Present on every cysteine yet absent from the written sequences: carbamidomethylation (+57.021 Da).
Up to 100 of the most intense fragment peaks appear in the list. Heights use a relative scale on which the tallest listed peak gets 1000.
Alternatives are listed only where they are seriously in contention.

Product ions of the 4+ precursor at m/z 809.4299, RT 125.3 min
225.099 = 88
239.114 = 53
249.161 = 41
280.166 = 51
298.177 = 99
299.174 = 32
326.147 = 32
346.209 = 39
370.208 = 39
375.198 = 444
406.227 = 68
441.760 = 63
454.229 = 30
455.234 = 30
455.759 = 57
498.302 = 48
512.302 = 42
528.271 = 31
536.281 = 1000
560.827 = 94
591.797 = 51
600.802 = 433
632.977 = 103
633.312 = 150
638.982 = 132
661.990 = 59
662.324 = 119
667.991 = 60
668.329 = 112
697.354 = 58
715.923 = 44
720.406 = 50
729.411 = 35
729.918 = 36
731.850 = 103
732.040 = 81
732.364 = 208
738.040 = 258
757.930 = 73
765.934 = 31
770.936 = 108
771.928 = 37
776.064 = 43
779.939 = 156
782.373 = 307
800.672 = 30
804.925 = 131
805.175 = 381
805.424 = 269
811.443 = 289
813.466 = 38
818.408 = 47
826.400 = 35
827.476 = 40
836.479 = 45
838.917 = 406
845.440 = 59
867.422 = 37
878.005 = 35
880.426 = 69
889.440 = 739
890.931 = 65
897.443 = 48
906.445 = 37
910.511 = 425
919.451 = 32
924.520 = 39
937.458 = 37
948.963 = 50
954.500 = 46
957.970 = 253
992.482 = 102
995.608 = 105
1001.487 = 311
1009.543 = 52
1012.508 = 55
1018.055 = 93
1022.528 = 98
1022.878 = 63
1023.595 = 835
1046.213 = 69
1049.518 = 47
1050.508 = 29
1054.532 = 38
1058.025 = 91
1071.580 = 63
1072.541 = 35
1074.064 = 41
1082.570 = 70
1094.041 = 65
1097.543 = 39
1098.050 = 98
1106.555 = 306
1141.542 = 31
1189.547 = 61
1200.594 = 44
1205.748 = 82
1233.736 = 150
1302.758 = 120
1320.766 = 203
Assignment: VAAQLRGDVLPLSHTITFDEPRQVTDAER (99%)
Modified residues: none | Calculated mass: 3233.6793 Da | Backbone bonds with an ion: 15 of 28 | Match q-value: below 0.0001 | Measured neutral mass: 3233.690 Da | Order not shown by the fragments: V1-Q4, L5-D8, F18-D19, P21-R22, Q23-D26, A27-R29
Fragment assignments: internal-SH at 225.099 | internal-HT at 239.114 | internal-PLS-18 at 280.166 | internal-PLS at 298.177 | internal-SHT at 326.147 | b4 at 370.208 | y3 at 375.198 | b8^2 at 406.227 | b9^2 at 455.759 | b10^2 at 512.302 | y9^2 at 536.281 | b11^2 at 560.827 | y10-18^2 at 591.797 | y10^2 at 600.802 | y16^3 at 638.982 | y17^3 at 667.991 | y17^3 M+1 at 668.329 | b14-18^2 at 720.406 | b14^2 at 729.411 | b14^2 M+1 at 729.918 | y12^2 at 731.850 | y19^3 at 738.040 | b15-18^2 at 770.936 | b15^2 at 779.939 | y13^2 at 782.373 | p-18^4 at 804.925 | p-17^4 at 805.175 | p-17^4 M+1 at 805.424 | b8 at 811.443 | y7 at 818.408 | b16-18^2 at 827.476 | b16^2 at 836.479 | y14^2 at 838.917 | b17-18^2 at 878.005 | y15-18^2 at 880.426 | y15^2 at 889.440 | b9 at 910.511 | y16-18^2 at 948.963 | y16^2 at 957.970 | y17-18^2 at 992.482 | y17^2 at 1001.487 | b19-17^2 at 1009.543 | b19^2 at 1018.055 | b10 at 1023.595 | y18-17^2 at 1049.518 | y9-17 at 1054.532 | y18^2 at 1058.025 | b20-17^2 at 1074.064 | b20^2 at 1082.570 | y19-18^2 at 1097.543 | y19-17^2 at 1098.050 | y19^2 at 1106.555 | y10 at 1200.594 | b12 at 1233.736 | b13-18 at 1302.758 | b13 at 1320.766

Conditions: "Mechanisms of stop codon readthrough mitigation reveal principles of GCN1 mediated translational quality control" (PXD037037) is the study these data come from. Species in the dataset: Caenorhabditis elegans and Homo sapiens. For digestion, trypsin was used. Data were collected with HCD fragmentation on Q Exactive HF.